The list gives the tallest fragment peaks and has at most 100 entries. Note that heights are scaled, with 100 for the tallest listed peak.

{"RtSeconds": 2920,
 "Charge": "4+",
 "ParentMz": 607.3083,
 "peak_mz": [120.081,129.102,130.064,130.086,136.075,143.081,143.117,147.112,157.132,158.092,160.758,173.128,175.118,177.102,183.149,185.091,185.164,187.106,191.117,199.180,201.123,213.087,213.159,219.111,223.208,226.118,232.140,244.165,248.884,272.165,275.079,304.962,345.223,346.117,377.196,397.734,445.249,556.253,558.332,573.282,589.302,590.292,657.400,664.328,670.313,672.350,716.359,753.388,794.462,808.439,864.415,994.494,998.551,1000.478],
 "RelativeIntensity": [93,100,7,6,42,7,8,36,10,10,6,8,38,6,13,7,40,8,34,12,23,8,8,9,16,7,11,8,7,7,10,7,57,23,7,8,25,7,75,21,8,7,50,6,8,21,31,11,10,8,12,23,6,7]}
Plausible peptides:
- KVC(+57.02)NAVSPDKDVDGFHVINVGR (0.90)
Formula: C104H168N32O33S
From protein: Bifunctional methylenetetrahydrofolate dehydrogenase/cyclohydrolase, mitochondrial (Mthfd2, P18155)
Taxon: Mus musculus
Observed mass: 2425.204 Da
Peaks accounted for: 120.081 [imm(F)]; 558.332 [y5]; 657.400 [y6]; 175.118 [y1]; 445.249 [y4]; 346.117 [C(+57.02)NA internal]; 672.350 [b6]; 573.282 [b5]; 232.140 [y2]; 794.462 [y7]; 158.092 [y1-NH3]; 397.734 [y7++]; 556.253 [b5-NH3]; 998.551 [y9]

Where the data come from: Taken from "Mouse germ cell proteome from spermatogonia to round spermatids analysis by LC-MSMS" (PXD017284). The analysed material came from Mus musculus. Digest: trypsin. Note that the data were acquired on Q Exactive HF with HCD fragmentation.